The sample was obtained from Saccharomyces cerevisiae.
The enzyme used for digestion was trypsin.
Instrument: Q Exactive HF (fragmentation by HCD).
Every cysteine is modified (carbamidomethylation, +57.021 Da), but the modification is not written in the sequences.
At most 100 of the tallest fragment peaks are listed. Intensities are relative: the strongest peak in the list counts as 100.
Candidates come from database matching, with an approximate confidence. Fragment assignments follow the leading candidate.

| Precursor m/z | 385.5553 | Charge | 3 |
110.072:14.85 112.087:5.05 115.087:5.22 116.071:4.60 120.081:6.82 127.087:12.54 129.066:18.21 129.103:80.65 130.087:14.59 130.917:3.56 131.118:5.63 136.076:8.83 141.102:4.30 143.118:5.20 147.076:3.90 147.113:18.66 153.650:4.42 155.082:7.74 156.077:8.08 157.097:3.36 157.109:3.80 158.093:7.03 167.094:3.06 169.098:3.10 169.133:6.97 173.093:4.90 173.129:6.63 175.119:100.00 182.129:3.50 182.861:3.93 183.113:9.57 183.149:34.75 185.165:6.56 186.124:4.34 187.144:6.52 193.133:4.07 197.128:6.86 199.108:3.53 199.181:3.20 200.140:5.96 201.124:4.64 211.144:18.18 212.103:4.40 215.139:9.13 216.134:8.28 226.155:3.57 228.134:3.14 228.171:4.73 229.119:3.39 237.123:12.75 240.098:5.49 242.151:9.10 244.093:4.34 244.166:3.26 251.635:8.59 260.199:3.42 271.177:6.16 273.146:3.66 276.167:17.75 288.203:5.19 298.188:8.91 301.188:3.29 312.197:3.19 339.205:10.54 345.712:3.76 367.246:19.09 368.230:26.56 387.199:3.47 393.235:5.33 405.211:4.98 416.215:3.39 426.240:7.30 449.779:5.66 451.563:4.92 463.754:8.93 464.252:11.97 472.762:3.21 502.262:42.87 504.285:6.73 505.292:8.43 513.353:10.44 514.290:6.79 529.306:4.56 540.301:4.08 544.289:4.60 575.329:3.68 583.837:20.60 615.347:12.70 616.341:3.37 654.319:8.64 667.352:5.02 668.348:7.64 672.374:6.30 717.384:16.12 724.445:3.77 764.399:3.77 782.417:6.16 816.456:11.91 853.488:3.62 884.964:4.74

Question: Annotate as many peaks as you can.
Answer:
175.12: y1+
276.17: y2+
405.21: y3+
502.26: y4+
251.64: y4++
717.38: y6+
816.46: y7+
472.76: y8++
529.31: y9++
211.14: b2+
339.21: b3+
157.11: y1-H2O+
158.09: y1-NH3+
387.20: y3-H2O+
463.75: y8-H2O++
464.25: y8-NH3++
193.13: b2-H2O+
183.15: a2+
112.09: imm R-NH3

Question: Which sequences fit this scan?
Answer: PLQVSKPETR - confident

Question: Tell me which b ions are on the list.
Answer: b2 and b3.

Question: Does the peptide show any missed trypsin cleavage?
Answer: Missed sites: 0.

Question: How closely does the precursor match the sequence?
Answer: By calculation the m/z is 385.5558, which means an error of -1.3 ppm.